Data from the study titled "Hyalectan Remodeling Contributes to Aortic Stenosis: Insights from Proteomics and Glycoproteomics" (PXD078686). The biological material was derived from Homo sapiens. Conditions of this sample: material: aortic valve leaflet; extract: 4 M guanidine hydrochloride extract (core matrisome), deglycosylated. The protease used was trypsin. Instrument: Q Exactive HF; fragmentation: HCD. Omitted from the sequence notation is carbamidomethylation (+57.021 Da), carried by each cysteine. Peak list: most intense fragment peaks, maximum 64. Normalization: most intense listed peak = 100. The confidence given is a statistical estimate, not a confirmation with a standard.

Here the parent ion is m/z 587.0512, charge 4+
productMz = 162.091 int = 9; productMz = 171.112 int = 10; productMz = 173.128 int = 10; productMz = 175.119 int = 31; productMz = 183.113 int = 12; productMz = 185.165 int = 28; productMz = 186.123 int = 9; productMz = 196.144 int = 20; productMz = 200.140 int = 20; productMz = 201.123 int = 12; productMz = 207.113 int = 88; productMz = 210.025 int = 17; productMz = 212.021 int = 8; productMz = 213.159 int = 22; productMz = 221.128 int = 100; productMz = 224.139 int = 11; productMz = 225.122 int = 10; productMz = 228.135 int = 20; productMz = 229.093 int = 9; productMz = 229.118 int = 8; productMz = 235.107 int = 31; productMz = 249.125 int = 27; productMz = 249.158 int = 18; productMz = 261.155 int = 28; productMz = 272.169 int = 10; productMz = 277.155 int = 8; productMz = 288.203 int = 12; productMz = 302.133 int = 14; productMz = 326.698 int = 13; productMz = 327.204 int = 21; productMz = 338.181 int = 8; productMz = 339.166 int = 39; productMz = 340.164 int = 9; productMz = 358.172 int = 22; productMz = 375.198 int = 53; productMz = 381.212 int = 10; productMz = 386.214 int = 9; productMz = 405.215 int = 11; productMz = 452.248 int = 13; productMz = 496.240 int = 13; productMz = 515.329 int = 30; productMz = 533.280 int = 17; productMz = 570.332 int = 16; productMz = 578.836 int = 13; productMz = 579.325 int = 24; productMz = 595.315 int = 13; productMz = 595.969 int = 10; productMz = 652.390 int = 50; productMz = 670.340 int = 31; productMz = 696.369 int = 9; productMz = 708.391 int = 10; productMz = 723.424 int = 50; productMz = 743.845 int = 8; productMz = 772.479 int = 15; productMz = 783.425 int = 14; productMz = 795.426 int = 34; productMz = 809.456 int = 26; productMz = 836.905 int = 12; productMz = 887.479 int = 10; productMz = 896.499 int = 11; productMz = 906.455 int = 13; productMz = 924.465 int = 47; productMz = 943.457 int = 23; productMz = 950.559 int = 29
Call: SFVLNLGKDSNNLCLHFNPR, probability 90%
Chemical formula: C103H161N31O30S
Monoisotopic mass: 2344.1746 Da
Cleavages seen: 9 of 19
Protein match: Galectin-1 (LGALS1, P09382)
Protein positions: 30-49
Fragment ions:
y1	175.119
a2	207.113
b2	235.107
y2	272.169
VLN internal	327.204
y3	386.214
y4	533.280
y5	670.340
y12(2+)	743.845
y6	783.425
y7	943.457